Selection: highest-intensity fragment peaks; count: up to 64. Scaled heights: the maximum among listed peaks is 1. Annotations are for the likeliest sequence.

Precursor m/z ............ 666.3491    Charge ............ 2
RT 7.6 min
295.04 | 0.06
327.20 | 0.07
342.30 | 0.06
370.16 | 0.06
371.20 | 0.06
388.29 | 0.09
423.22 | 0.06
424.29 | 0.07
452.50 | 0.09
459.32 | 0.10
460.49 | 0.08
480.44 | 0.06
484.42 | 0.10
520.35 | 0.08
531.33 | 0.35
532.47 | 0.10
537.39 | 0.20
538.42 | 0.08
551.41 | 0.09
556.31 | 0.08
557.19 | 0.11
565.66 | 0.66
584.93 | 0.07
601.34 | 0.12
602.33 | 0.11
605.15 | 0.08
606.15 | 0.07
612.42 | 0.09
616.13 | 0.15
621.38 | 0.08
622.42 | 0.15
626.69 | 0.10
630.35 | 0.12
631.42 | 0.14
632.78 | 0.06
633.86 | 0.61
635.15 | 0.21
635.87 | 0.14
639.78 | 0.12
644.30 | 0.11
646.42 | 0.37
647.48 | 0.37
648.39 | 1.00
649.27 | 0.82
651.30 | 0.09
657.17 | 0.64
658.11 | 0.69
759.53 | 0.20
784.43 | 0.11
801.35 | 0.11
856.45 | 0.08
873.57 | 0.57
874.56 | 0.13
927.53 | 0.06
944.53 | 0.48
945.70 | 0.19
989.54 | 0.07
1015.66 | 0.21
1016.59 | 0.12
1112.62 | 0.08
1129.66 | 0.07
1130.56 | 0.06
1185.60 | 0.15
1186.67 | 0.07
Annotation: 370.16 -> b4-H2O, 371.20 -> b4-NH3, 388.29 -> b4, 459.32 -> b5, 531.33 -> y5, 532.47 -> y5+i, 556.31 -> b6-NH3, 565.66 -> y11²⁺, 616.13 -> y12²⁺, 646.42 -> y6, 657.17 -> precursor-H2O²⁺, 759.53 -> y7, 784.43 -> b8-NH3, 801.35 -> b8, 856.45 -> y8-NH3, 873.57 -> y8, 874.56 -> y8+i, 927.53 -> y9-NH3, 944.53 -> y9, 945.70 -> y9+i, 1015.66 -> y10, 1016.59 -> y10+i, 1112.62 -> y11-NH3, 1129.66 -> y11, 1130.56 -> y11+i, 1185.60 -> b12, 1186.67 -> b12+i
Candidates, best first:
* TTNAANIDANKAK (99%)
PTMs: none
Formula: C54H94N18O21
Backbone bonds with an ion: 9 of 12
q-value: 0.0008
Neutral mass: 1330.684 Da
Order taken from the database: A9-A12

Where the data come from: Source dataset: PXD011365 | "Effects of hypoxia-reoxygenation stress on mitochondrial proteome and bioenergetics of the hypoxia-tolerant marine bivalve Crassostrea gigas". Sample organism: Magallana gigas. Experimental condition: material: gill mitochondria. Digestion: trypsin. Fragmentation type: CID. MS2 resolution: low (0.5 m/z tolerance).